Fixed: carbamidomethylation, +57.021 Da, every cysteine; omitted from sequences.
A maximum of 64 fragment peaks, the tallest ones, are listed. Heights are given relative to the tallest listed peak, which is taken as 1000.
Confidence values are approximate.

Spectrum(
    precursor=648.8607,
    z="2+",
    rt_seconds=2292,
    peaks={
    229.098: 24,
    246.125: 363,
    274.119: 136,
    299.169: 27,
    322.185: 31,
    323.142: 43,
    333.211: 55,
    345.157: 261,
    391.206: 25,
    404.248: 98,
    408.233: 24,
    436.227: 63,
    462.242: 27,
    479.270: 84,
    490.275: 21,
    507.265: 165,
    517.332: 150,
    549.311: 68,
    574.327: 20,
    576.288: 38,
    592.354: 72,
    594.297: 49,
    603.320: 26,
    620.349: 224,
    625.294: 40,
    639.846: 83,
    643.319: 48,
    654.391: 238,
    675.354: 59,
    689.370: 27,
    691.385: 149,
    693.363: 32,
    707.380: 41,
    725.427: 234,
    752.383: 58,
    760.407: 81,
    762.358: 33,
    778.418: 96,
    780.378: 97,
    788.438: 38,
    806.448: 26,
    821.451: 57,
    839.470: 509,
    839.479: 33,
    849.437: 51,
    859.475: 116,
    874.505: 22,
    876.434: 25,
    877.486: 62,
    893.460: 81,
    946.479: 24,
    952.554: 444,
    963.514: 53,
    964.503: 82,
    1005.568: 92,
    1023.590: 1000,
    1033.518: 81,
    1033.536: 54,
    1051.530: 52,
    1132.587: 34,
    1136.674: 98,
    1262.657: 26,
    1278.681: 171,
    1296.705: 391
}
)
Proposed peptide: CIALNAHLASVK - 99%
Modifications: only the fixed ones
Molecular formula: C56H97N17O16S
Cleavages seen: 10 of 11
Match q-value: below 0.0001
Peak assignments: 246.125 (a2); 274.119 (b2); 299.169 (int. ALN); 322.185 (int. AHL); 323.142 (int. NAH); 333.211 (y3); 345.157 (b3); 404.248 (y4); 436.227 (int. LNAH); 517.332 (y5); 639.846 (p-H2O 2+); 643.319 (b6); 654.391 (y6); 725.427 (y7); 752.383 (a7); 780.378 (b7); 821.451 (y8-H2O); 839.470 (y8); 876.434 (b8-NH3); 893.460 (b8); 952.554 (y9); 964.503 (b9); 1023.590 (y10); 1033.518 (b10-H2O); 1051.530 (b10); 1132.587 (b11-H2O); 1136.674 (y11); 1296.705 (p)

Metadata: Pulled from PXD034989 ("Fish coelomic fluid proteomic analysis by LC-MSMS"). Proteolysis: trypsin. Spectra from timsTOF Pro.